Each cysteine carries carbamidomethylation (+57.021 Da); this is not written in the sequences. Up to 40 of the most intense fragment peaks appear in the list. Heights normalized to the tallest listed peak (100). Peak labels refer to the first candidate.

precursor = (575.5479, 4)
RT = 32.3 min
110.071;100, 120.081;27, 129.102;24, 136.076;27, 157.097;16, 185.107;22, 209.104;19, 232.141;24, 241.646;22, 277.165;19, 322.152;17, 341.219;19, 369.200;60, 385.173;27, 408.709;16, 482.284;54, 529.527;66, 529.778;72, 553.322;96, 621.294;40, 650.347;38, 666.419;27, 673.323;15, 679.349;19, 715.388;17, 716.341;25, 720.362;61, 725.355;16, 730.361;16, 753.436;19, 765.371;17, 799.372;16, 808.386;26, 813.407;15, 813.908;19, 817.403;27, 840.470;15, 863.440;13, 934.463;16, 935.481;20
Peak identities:
  110.071 imm H
  120.081 imm F
  157.097 a2
  209.104 HA internal
  232.141 y2
  241.646 y4^2
  277.165 y5^2
  322.152 b3
  369.200 y3
  482.284 y4
  529.527 y20^4
  529.778 y20^4 iso1
  553.322 y5
  650.347 y12^2
  730.361 b14^2
  753.436 y7
  808.386 b16-H2O^2
  840.470 y8
  863.440 b9
Interpretation: SPHATAQGLHPFSQSSLALHGR
Reliability: fairly high
PTMs: none
Mass error: +0.3 ppm
Intensity explained: 60%
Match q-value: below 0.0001
Protein: Homeobox protein MOX-2 (Meox2, P32443)
Species: Mus musculus
Measured neutral mass: 2298.162 Da
Residues whose order the peaks leave open: S1-P2, A4-L9, P11-Q14, S16-L17, G21-R22

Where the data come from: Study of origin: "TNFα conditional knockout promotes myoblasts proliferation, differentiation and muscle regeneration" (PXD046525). Origin (species): Mus musculus. Experimental condition: material: primary myoblasts; genotype: floxed control (Tnf flox); time: 2 days differentiation; extract: nuclear protein fraction. For digestion, trypsin was used. Spectra from Orbitrap Exploris 480, fragmentation method HCD.